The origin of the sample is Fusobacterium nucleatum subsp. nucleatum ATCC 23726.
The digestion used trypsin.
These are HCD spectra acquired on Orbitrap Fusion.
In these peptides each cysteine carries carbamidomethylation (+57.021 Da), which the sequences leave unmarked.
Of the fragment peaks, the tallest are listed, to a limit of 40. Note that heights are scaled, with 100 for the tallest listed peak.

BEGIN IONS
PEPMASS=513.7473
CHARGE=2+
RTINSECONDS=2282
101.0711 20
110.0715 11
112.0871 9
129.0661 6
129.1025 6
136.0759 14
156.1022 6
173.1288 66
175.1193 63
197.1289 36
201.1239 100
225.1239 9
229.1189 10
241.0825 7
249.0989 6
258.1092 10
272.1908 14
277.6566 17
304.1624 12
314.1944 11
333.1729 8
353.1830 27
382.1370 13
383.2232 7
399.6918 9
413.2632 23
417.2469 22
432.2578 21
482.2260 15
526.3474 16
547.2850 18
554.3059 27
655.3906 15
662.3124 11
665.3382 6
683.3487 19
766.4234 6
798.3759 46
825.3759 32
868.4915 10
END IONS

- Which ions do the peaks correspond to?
  110.07 (immonium H); 112.09 (immonium R-NH3); 175.12 (y1); 201.12 (a2); 229.12 (b2); 277.66 (y4++); 304.16 (y2); 333.17 (y5-H2O++); 382.14 (int DEH); 399.69 (y6++); 417.25 (y3); 554.31 (y4); 665.34 (y5-H2O); 683.35 (y5); 798.38 (y6)

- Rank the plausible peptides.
  DIDEHIER
Chance of being right: 99%

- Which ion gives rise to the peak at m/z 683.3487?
  The peak at m/z 683.3487 belongs to y5, i.e. the last 5 residues (EHIER), charge 1+.